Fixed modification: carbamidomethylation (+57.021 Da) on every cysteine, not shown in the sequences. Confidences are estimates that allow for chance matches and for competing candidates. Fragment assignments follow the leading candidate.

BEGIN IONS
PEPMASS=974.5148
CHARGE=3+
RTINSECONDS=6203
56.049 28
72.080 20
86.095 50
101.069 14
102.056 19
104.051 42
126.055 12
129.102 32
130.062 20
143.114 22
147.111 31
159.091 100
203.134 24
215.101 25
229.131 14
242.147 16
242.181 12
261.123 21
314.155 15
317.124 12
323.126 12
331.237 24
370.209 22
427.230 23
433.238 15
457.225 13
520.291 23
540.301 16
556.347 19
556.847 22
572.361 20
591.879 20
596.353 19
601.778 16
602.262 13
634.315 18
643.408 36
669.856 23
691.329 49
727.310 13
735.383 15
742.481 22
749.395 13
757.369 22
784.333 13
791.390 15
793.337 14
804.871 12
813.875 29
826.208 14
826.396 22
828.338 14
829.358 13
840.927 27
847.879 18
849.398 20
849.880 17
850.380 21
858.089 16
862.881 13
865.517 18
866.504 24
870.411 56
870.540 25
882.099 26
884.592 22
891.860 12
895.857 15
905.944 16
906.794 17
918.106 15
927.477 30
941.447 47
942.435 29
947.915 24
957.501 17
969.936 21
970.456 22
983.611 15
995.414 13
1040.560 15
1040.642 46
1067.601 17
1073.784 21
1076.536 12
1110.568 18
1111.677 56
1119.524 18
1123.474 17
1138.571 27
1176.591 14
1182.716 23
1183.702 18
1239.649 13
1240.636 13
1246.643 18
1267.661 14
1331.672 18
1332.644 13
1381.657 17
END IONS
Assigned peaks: {"V immonium": 72.080, "L/I immonium": 86.095, "Q immonium": 101.069, "E immonium": 102.056, "M immonium": 104.051, "y1-H2O": 129.102, "y1": 147.111, "int AGI": 242.147, "y3": 331.237, "int NLAA": 370.209, "int QVAQ": 427.230, "y11²⁺": 556.347, "y11²⁺ isotope": 556.847, "y6": 643.408, "b13²⁺": 691.329, "y7": 742.481, "b15-H2O²⁺": 804.871, "b15²⁺": 813.875, "b16²⁺": 870.411, "y8": 870.540, "b17²⁺": 905.944, "b18²⁺": 941.447, "y9": 983.611, "y10": 1040.642, "a10": 1110.568, "y11": 1111.677, "b10": 1138.571, "y12": 1182.716, "b26²⁺": 1331.672, "b13": 1381.657}
Rank 1: ILACMHGLEIGGEMNLAAGIQVAQLALK
Confidence: 0.90
Calculated mass: 2920.5337 Da; Precursor error: -3.8 ppm; Bond coverage: 13 of 27; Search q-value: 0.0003; Precursor neutral mass: 2920.523 Da

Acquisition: In terms of species, the sample is from Morus alba. Recorded for this sample: material: suspension culture cells; extract: total protein, phenol extraction, tryptic digest; time: 48 h. Protease for the digest: trypsin. The mass spectrometer used was 6550 iFunnel Q-TOF LC/MS, with CID as the fragmentation method.